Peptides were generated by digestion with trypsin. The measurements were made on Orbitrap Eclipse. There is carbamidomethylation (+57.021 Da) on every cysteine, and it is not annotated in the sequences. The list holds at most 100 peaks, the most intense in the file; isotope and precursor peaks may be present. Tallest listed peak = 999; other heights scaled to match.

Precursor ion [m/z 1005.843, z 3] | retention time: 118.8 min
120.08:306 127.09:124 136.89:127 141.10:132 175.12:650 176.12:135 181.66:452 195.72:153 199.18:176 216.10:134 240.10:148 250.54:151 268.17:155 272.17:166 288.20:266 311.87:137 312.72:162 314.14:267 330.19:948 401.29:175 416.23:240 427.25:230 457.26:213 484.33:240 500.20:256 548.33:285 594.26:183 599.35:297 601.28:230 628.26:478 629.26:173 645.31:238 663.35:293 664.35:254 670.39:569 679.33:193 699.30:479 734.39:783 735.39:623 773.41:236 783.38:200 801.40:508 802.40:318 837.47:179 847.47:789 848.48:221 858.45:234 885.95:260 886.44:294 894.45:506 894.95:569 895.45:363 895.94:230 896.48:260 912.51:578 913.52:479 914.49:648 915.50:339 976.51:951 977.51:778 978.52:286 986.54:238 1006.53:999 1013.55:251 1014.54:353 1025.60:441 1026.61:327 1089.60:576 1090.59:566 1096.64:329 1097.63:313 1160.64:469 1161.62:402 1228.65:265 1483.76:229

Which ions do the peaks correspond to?
175.12 = y1 +R; 288.20 = y2 +I; 401.29 = y3 +L; 548.33 = y4 +M[+15.9949]; 663.35 = y5 +D; 734.39 = y6 +A; 847.47 = y7 +I; 976.51 = y8 +E; 1089.60 = y9 +L; 1160.64 = y10 +A; 894.45 = y16(2+); 601.28 = b6; 801.40 = b8 +SL; 914.49 = b9 +L; 1013.55 = b10 +V; 1228.65 = b12 +SQ; 484.33 = y4-64; 599.35 = y5-64; 670.39 = y6-64; 912.51 = y8-64; 1025.60 = y9-64; 1096.64 = y10-64; 885.95 = y16-17(2+); 783.38 = b8-18; 896.48 = b9-18; 773.41 = a8; 216.10 = SQ internal; 314.14 = PDT internal; 500.20 = PDTGE internal; 628.26 = PDTGEQ internal; 176.12 = y1+i; 664.35 = y5+i; 735.39 = y6+i; 802.40 = b8+i; 886.44 = y16-17(2+)+i; 894.95 = y16(2+)+i; 895.45 = y16(2+)+2i; 913.52 = y8-64+i; 915.50 = b9+i; 977.51 = y8+i; 1026.61 = y9-64+i; 1090.59 = y9+i; 1097.63 = y10-64+i

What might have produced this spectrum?
1. LGVDTDSLLVSQPDTGEQALEIADM[+15.9949]LIR: almost certain

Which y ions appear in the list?
y1, y2, y3, y4, y5, y6, y7, y8, y9, y10 and y16.

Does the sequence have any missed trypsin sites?
Zero missed sites.

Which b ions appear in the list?
b6, b8, b9, b10 and b12.

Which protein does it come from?
Protein RecA (recA, P9WHJ3), residues 108 to 135.